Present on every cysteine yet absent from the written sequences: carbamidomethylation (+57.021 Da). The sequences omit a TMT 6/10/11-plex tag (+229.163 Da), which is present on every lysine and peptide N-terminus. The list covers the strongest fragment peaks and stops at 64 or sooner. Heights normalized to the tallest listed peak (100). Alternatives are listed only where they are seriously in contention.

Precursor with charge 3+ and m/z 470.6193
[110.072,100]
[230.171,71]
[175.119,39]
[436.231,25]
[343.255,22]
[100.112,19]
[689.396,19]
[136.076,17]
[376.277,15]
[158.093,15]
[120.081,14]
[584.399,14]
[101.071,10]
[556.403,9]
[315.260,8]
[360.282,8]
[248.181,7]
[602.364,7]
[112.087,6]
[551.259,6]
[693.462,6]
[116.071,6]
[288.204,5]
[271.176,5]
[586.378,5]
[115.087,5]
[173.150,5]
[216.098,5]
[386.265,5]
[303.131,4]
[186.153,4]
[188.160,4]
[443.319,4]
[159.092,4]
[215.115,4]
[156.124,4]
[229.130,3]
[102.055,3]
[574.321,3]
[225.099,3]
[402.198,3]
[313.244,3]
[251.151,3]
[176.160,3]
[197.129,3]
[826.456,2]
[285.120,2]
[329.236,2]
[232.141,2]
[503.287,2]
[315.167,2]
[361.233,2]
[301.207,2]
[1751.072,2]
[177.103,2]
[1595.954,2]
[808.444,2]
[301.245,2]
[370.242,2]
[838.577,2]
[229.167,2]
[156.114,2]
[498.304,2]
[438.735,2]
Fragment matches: imm H at 110.072 | whole tag at 230.171 | y1 at 175.119 | b1 at 343.255 | y6 at 689.396 | y1-NH3 at 158.093 | b3 at 584.399 | imm Q at 101.071 | a3 at 556.403 | a1 at 315.260 | y5 at 602.364 | imm R-NH3 at 112.087 | y2 at 288.204 | y2-NH3 at 271.176 | int SQ at 216.098 | int SSQ at 303.131 | a2 at 443.319 | int HS at 225.099 | int SSQV at 402.198 | int LH at 251.151 | y7 at 826.456 | int SSQ-H2O at 285.120 | b7-H2O++ at 503.287 | int SQV at 315.167 | b4++ at 361.233 | y7-H2O at 808.444 | y3-NH3 at 370.242 | y4-NH3 at 498.304
Interpretation: IQLHSSQVLR
Reliability: 99%
PTMs: only the fixed ones
Matched intensity: 65%
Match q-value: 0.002
Protein: Catenin delta-2 (CTNND2, Q9UQB3)
Position in protein: 704-713
Neutral mass: 1408.836 Da
Order not shown by the fragments: Q2-L3, S6-V8

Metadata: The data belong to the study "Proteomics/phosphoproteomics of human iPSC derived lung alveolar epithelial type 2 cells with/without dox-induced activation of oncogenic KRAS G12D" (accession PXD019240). The origin of the sample is Homo sapiens. Recorded for this sample: strain: iPSC line with NKX2-1 GFP and SFTPC tdTomato reporters; material: iPSC-derived alveolar epithelial type 2 cells; genotype: doxycycline-inducible KRAS G12D in AAVS1; extract: whole proteome; tmt mix: doxycycline vs vehicle. The sample was digested using trypsin. Mass spectrometer: Q Exactive HF-X. These are deconvoluted peaks, so an ion of higher charge, the precursor included, can appear at its 1+ m/z.